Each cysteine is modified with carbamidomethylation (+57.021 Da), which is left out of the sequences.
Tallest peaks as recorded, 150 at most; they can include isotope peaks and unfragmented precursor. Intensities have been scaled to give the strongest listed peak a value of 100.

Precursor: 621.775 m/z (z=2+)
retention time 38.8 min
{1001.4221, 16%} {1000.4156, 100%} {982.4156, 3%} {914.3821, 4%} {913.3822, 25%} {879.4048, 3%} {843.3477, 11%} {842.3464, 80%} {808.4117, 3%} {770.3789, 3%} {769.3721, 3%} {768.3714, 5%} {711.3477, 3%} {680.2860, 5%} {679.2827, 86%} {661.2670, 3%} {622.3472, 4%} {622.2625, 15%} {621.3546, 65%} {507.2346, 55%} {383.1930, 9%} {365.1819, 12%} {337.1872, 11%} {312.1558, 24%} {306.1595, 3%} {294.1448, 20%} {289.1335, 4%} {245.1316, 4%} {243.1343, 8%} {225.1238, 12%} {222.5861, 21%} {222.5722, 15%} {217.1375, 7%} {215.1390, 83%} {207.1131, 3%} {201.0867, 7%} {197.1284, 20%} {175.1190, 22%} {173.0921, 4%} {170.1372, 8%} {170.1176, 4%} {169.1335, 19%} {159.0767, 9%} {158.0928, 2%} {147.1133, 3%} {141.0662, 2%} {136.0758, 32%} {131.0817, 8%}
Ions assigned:
ion	m/z
y9+	1000.4156
y6+	679.2827
a2+	215.1390
y7+	842.3464
y4+	507.2346
immonium Y	136.0758
y8+	913.3822
b3-H2O+	312.1558
y1+	175.1190
y9+ isotope	1001.4221
b2-H2O+	225.1238
y7+ isotope	843.3477
b4-H2O+	383.1930
internal-SA	159.0767
internal-SA-CO	131.0817
b2+	243.1343
y6+ isotope	680.2860
y2-NH3+	289.1335
y8+ isotope	914.3821
y6-H2O+	661.2670
y2+	306.1595
internal-SA-H2O	141.0662
y1-NH3+	158.0928
Sequences that fit:
- EISAYGDSNMR (near certain)
Modified residues: none
Calculated monoisotopic mass: 1241.5347 Da
Share of listed intensity explained: 69%
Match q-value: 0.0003
From protein: glutamate--tRNA ligase (KK1_003859, A0A151SRX7)
Protein positions: 676-686
Protein's organism: Cajanus cajan
Order not shown by the fragments: E1-I2, G6-D7, S8-N9

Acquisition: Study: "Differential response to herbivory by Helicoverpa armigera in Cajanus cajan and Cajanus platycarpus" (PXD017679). Sample from Cajanus cajan. Leaf proteomes of pod borer susceptible Cajanus cajan and resistant wild relative Cajanus platycarpus are compared after Helicoverpa armigera herbivory. The design likely includes control and herbivore-fed leaves at time points such as 96 h. Sample conditions: material: leaf. Peptides were generated by digestion with trypsin. Spectrometer: Q Exactive HF.